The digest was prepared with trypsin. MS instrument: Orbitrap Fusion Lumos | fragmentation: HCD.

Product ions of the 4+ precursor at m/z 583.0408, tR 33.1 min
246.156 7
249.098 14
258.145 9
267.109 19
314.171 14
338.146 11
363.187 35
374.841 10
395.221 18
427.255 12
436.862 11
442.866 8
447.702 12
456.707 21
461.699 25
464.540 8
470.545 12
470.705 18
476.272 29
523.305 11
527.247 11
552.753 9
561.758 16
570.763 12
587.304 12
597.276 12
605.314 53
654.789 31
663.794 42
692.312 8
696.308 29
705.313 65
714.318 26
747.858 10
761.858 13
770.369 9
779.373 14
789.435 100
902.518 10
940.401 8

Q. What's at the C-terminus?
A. Lysine (K)

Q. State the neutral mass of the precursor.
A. 2328.134 Da [(m/z − 1.00728) × 4].

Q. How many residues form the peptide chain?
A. 21 residues.

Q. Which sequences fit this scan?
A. EHAEHAAGHLSADTIK(prop)EISEK, probability 0.90

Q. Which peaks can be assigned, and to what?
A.
* 363.187 = y3
* 476.272 = y4
* 605.314 = y5
* 789.435 = y6
* 395.221 = y6++
* 902.518 = y7
* 267.109 = b2
* 338.146 = b3
* 940.401 = b9
* 470.705 = b9++
* 527.247 = b10++
* 570.763 = b11++
* 663.794 = b13++
* 442.866 = b13+++
* 714.318 = b14++
* 258.145 = y2-H2O
* 587.304 = y5-H2O
* 249.098 = b2-H2O
* 461.699 = b9-H2O++
* 561.758 = b11-H2O++
* 597.276 = b12-H2O++
* 654.789 = b13-H2O++
* 705.313 = b14-H2O++
* 761.858 = b15-H2O++
* 314.171 = internal K(prop)E
* 427.255 = internal IK(prop)E

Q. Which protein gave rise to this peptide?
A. Uncharacterized protein (NVIE_014250, A0A060HK41, Nitrososphaera viennensis), residues 69 to 89.

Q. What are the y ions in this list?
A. y3, y4, y5, y6 and y7.

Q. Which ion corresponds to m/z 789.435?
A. The ion y6 gives the peak at m/z 789.435; it corresponds to the last 6 residues (KEISEK), charge 1+.